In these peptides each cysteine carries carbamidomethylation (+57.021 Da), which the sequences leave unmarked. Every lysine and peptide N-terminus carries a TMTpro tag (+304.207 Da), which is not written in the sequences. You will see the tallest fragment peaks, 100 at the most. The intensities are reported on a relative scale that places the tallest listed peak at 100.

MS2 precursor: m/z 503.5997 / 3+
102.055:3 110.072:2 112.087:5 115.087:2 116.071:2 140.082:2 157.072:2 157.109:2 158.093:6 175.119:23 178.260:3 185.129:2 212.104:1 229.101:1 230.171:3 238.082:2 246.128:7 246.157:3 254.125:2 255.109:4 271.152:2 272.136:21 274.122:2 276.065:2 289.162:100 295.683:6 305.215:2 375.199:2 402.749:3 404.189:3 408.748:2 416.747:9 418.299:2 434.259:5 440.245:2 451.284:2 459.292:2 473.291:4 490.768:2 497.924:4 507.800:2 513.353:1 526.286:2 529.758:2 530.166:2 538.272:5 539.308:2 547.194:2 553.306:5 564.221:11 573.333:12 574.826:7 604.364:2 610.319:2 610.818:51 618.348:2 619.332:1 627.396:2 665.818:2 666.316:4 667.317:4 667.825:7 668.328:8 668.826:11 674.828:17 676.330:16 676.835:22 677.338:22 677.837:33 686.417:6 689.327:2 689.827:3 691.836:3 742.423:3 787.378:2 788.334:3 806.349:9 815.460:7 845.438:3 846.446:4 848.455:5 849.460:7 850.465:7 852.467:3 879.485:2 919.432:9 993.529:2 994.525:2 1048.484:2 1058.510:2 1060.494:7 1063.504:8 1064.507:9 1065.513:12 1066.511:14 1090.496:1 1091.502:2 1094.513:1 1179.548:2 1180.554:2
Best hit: ERLELCDNR (confident)
Molecular formula: C55[13C]7H106N18[15N]2O21S | Precursor error: +2.3 ppm | Intensity explained: 50% | Bonds covered: 8 of 8 | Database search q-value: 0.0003 | Organism: Mus musculus | Measured neutral mass: 1507.777 Da | Stretches of unproven order: none
Ions assigned: 175.119 -> y_1 | 289.162 -> y_2 | 404.189 -> y_3 | 564.221 -> y_4 | 806.349 -> y_6 | 919.432 -> y_7 | 538.272 -> y_8++ | 434.259 -> b_1 | 295.683 -> b_2++ | 416.747 -> b_4++ | 473.291 -> b_5++ | 553.306 -> b_6++ | 610.818 -> b_7++ | 157.109 -> y_1-H2O | 158.093 -> y_1-NH3 | 271.152 -> y_2-H2O | 272.136 -> y_2-NH3 | 547.194 -> y_4-NH3 | 788.334 -> y_6-H2O | 1058.510 -> y_8-NH3 | 529.758 -> y_8-NH3++ | 573.333 -> b_2-NH3 | 686.417 -> b_3-NH3 | 815.460 -> b_4-NH3 | 497.924 -> p-NH3+++ | 246.128 -> internal LC-CO | 274.122 -> internal LC | 276.065 -> internal CD | 102.055 -> immonium E | 112.087 -> immonium R-NH3 | 305.215 -> whole tag

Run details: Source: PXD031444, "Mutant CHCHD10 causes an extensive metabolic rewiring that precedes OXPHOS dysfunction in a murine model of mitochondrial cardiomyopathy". Sample organism: Mus musculus. Conditions of this sample: material: heart. The digest was prepared with trypsin. Spectra were recorded on Orbitrap Fusion Lumos using HCD fragmentation.